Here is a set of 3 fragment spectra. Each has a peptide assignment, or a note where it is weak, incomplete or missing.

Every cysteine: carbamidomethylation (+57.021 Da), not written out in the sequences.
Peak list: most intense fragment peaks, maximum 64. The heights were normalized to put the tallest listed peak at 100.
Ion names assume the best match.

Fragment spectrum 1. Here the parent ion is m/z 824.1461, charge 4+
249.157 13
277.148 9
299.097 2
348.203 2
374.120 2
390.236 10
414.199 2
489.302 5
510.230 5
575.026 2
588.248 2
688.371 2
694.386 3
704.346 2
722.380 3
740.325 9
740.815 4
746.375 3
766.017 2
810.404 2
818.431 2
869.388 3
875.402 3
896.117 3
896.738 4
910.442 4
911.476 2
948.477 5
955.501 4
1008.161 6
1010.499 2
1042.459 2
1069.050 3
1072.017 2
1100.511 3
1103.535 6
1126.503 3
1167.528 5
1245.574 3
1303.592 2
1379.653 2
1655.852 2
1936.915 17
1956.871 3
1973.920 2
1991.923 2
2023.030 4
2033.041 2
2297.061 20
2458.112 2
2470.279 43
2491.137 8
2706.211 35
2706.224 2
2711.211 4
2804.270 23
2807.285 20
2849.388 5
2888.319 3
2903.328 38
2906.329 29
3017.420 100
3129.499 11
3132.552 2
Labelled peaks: none
Candidate sequences: not identified
Neutral mass: 3292.555 Da

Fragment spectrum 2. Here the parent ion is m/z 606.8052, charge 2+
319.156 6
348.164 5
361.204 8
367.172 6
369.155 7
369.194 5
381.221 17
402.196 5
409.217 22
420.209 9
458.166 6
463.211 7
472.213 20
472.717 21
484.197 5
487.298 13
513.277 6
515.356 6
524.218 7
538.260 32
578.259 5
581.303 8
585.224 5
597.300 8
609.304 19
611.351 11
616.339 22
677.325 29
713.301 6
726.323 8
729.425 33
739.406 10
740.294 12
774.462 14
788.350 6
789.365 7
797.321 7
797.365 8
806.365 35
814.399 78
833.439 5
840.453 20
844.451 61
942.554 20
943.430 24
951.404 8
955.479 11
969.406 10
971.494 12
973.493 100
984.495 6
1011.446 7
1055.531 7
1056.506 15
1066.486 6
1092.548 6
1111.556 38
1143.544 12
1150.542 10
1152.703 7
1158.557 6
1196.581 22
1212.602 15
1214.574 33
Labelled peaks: none
Candidate sequences: unassigned
Neutral mass: 1211.596 Da

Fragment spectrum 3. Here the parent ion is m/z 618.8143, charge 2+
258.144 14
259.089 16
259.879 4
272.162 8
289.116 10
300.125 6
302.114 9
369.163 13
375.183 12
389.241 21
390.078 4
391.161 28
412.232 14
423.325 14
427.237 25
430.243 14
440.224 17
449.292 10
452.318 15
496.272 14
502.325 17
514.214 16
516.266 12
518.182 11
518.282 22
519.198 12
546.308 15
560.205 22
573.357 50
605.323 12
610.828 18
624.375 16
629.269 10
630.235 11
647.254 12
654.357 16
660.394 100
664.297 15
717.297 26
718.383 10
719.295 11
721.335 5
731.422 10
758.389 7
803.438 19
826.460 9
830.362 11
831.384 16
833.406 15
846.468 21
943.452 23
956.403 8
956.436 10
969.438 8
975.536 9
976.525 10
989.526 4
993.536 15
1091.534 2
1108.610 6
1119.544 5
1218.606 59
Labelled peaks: none
Candidate sequences: unidentified
Neutral mass: 1235.614 Da

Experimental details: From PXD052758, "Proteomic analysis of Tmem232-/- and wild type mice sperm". Sample origin: Mus musculus. enzyme=trypsin. Acquisition was done on timsTOF Pro. Where isotope peaks gave a fragment's charge, it was converted to its singly charged m/z.